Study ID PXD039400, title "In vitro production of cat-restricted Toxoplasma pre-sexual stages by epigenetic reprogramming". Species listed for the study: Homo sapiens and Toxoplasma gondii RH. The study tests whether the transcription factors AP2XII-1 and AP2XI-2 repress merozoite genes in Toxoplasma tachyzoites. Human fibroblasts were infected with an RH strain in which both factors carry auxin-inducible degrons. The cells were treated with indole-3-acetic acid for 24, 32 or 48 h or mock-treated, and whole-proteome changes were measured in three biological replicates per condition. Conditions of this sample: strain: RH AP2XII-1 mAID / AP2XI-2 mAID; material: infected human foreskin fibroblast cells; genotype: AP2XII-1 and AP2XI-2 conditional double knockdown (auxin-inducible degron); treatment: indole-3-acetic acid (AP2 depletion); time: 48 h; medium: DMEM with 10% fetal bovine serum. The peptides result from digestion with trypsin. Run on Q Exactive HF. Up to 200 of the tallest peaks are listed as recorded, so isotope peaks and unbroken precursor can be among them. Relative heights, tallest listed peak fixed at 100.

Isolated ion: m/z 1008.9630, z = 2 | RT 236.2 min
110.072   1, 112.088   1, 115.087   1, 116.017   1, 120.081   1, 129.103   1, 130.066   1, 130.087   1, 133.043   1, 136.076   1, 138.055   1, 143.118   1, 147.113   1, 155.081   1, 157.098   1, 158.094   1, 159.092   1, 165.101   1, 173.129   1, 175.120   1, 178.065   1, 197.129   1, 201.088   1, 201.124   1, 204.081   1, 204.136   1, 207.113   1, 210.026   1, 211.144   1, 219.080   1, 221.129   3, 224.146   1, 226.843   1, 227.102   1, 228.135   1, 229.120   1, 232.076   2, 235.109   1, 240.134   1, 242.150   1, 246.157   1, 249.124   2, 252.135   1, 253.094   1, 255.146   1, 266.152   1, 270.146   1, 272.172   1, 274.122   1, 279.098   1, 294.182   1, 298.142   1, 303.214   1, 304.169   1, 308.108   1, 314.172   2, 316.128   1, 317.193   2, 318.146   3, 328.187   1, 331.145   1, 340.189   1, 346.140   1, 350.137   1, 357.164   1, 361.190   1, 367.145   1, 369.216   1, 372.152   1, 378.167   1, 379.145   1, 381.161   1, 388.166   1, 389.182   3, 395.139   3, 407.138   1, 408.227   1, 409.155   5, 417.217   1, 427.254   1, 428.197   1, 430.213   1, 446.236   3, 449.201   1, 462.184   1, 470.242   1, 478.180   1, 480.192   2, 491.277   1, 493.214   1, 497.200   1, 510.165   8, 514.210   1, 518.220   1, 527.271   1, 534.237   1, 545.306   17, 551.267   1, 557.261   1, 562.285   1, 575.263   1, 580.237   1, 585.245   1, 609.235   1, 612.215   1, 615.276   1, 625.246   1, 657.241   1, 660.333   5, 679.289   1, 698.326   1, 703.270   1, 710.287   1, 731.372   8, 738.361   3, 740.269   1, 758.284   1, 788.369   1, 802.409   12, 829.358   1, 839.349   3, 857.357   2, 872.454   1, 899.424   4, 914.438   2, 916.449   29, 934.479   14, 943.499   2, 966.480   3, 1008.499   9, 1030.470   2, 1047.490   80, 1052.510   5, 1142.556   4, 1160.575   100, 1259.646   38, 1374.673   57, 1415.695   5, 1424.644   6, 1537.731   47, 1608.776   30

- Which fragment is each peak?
  112.088 is Imm-R-NH3; 120.081 is Imm-F; 133.043 is Imm-C(cam); 136.076 is Imm-Y; 158.094 is y(1)-NH3; 175.120 is y(1); 201.088 is int EA; 201.124 is int VE-CO; 204.081 is int C[Carbamidomethyl]A-CO; 207.113 is int AY-CO; 221.129 is a(2); 229.120 is int VE; 232.076 is int C[Carbamidomethyl]A; 235.109 is int AY; 246.157 is y(2); 249.124 is b(2); 279.098 is int YD; 308.108 is int FC[Carbamidomethyl]; 317.193 is y(3); 328.187 is int DVI; 350.137 is int AYD; 372.152 is int NAAD; 378.167 is int YDV; 379.145 is int FC[Carbamidomethyl]A; 381.161 is a(3); 388.166 is int MNAA; 395.139 is int C[Carbamidomethyl]AY; 409.155 is b(3); 430.213 is int IMNA; 446.236 is y(4); 449.201 is int AYDV; 462.184 is b(4)-H2O; 480.192 is b(4); 510.165 is int C[Carbamidomethyl]AYD; 545.306 is y(5); 625.246 is b(5)-H2O; 660.333 is y(6); 731.372 is y(7); 740.269 is b(6)-H2O; 758.284 is b(6); 802.409 is y(8); 829.358 is a(7); 839.349 is b(7)-H2O; 857.357 is b(7); 899.424 is y(9)-NH3; 916.449 is y(9); 1030.470 is y(10)-NH3; 1047.490 is y(10); 1160.575 is y(11); 1259.646 is y(12); 1374.673 is y(13); 1537.731 is y(14); 1608.776 is y(15)

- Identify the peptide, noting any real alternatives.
  TFC[Carbamidomethyl]AYDVIMNAADVEAAR
Confidence in the match: confident

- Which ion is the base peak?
  The peak at m/z 1160.575 belongs to y(11), i.e. the last 11 residues (IMNAADVEAAR), charge 1+.

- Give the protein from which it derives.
  GAP40 (BN1205_001980, B9PRA3, Toxoplasma gondii), residues 316 to 333.

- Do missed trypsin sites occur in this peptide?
  Zero.